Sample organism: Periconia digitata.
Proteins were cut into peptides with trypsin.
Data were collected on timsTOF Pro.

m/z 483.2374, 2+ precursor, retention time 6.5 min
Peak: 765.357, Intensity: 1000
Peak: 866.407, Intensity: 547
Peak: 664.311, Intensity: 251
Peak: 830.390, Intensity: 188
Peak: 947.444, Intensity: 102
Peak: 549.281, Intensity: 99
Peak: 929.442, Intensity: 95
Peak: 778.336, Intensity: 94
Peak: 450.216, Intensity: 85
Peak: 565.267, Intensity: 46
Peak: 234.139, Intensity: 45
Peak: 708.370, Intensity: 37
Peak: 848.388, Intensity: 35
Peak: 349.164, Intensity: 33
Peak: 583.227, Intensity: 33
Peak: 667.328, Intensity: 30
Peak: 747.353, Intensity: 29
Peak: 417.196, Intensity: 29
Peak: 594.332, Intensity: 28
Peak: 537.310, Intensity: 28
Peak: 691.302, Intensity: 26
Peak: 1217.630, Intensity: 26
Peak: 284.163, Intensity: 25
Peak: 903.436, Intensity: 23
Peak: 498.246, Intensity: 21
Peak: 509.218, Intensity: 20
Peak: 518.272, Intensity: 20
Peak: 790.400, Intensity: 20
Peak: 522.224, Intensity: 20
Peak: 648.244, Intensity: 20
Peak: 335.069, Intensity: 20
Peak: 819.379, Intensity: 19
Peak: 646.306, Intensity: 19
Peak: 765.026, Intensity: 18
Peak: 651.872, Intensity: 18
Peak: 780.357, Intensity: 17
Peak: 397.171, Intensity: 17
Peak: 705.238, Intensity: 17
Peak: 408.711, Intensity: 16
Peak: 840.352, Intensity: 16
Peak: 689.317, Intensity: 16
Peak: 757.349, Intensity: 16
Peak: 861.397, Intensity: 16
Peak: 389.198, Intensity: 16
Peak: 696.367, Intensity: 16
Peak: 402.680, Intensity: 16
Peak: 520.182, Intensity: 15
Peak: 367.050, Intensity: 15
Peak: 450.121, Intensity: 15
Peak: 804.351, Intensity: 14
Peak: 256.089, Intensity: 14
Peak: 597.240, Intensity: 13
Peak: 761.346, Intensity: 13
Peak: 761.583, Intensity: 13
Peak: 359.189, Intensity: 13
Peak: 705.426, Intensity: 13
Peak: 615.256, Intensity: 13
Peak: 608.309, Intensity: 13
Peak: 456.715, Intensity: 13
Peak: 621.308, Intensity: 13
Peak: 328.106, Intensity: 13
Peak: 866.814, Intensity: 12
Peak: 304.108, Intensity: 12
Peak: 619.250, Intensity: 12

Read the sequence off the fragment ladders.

From precursor m/z 483.2374 and charge 2+, the neutral mass comes to 964.460 Da.

y series | from C-terminus | start H2O + H+ (19.018):
y? 450.216: +431.198 = residues left unassigned
y? 549.281: +99.065 = V
y? 664.311: +115.030 = D
y? 765.357: +101.046 = T
y? 866.407: +101.050 = T
Final y -> MH+: 99.06 = V

Starting from a proton (1.007), the b series reads from the N-terminus:
b? 417.196: +416.189 = residues left unassigned
b? 819.379: +402.183 = residues left unassigned
Step from the final b ion to the whole peptide (MH+ - H2O): 128.08 = K

From b 819.379, y 450.216 and the neutral mass: 303.12 = a gap that fits M(+15.99) + R (order open)

Result: VTTDV(303.12 Da)K, incomplete where a mass is shown.

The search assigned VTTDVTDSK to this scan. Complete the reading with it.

TDS weighs 303.107, for the gap of 303.12.
The whole peptide comes to 964.471 Da, against 964.460 measured.

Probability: 0.99
Fragment annotation:
- y7+, 765.357
- y8+, 866.407
- y6+, 664.311
- y5+, 549.281
- y4+, 450.216
- y8-H2O+, 848.388
- y7-H2O+, 747.353
- b4+, 417.196
- b3-H2O+, 284.163
- b5-H2O+, 498.246
- b8+, 819.379
- y6-H2O+, 646.306
- a4+, 389.198